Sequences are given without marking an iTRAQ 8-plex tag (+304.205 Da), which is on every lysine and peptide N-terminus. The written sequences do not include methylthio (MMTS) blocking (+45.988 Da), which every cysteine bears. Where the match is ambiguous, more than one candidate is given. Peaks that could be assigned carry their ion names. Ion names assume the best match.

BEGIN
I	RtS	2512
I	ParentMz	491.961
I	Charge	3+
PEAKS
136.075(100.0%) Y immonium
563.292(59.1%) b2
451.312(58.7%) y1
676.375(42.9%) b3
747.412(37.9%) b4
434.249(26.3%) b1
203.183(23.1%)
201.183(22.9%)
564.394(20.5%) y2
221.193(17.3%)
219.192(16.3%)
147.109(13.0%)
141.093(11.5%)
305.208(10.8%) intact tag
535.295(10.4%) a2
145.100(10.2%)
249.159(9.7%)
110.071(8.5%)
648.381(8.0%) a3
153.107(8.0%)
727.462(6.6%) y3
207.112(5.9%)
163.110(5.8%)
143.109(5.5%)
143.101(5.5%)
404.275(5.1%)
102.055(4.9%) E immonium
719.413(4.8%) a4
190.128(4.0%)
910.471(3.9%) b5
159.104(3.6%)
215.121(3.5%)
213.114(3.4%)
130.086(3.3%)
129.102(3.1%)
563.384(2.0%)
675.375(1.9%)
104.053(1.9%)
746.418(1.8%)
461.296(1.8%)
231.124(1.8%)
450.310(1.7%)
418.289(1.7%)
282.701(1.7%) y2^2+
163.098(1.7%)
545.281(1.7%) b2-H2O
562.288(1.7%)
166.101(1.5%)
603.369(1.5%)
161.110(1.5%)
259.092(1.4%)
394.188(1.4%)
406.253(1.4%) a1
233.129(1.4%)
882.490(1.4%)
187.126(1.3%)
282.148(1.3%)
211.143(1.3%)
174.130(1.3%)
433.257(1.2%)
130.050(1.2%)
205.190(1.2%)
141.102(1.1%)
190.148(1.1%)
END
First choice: EELAYLK
Match probability: 0.99
Chemical formula: C54[13C]14H112N14[15N]2O19 | Calculated monoisotopic mass: 1472.8700 Da | Cleavages seen: 6 of 6 | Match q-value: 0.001 | Observed mass: 1472.861 Da

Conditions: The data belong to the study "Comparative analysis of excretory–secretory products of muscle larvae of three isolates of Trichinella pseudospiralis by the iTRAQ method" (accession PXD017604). Taxonomy: Trichinella pseudospiralis. Sample conditions: material: excretory-secretory products of muscle larvae; time: muscle larva stage; isolates mixed: USA, Australia, Russia (2 channels each). The peptides result from digestion with trypsin. Instrument | Q Exactive.